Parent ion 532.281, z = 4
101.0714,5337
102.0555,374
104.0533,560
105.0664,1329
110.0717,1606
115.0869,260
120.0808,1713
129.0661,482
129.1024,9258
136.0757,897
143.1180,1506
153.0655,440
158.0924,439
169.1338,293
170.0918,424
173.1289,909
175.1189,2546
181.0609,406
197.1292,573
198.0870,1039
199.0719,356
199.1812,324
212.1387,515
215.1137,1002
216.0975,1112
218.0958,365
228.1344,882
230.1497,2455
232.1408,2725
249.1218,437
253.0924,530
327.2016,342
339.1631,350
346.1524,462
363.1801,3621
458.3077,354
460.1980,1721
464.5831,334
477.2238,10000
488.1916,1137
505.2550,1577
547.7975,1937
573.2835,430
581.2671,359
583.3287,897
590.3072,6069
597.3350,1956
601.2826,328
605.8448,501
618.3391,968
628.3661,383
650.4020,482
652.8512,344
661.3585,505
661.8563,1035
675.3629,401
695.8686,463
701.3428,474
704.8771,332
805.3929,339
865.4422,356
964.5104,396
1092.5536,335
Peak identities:
m/z 175.1189: y1
m/z 232.1408: y2
m/z 363.1801: y3
m/z 477.2238: y4
m/z 590.3072: y5
m/z 805.3929: y7
m/z 230.1497: b2
m/z 628.3661: b6
m/z 547.7975: b10++
m/z 597.3350: b11++
m/z 661.3585: b12++
m/z 704.8771: b13++
m/z 158.0924: y1-NH3
m/z 215.1137: y2-NH3
m/z 346.1524: y3-NH3
m/z 460.1980: y4-NH3
m/z 573.2835: y5-NH3
m/z 701.3428: y6-NH3
m/z 212.1387: b2-H2O
m/z 652.8512: b12-NH3++
m/z 695.8686: b13-H2O++
m/z 198.0870: internal QS-H2O
m/z 216.0975: internal QS
m/z 228.1344: internal VQ
m/z 253.0924: internal HD
m/z 101.0714: imm. Q
m/z 104.0533: imm. M
m/z 110.0717: imm. H
Ranking:
1) TKGLS(fo)ILTHDVQSQLNMGR, probability 55%
2) (fo)-TKGLSILTHDVQSQLNMGR, probability 20%
The peaks do not settle the modification site.
Observed mass: 2125.095 Da

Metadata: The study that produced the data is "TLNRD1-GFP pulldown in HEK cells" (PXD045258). Sample origin: Homo sapiens. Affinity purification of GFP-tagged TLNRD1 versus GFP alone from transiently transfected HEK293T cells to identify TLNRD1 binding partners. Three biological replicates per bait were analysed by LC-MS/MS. The sample: strain: HEK293T; material: cell lysate; genotype: transient expression of GFP-TLNRD1; treatment: GFP-TLNRD1 bait; medium: DMEM with 10% fetal bovine serum; extract: GFP-Trap pulldown. Proteolysis was carried out with trypsin. Which instrument and fragmentation? Orbitrap Fusion Lumos and HCD.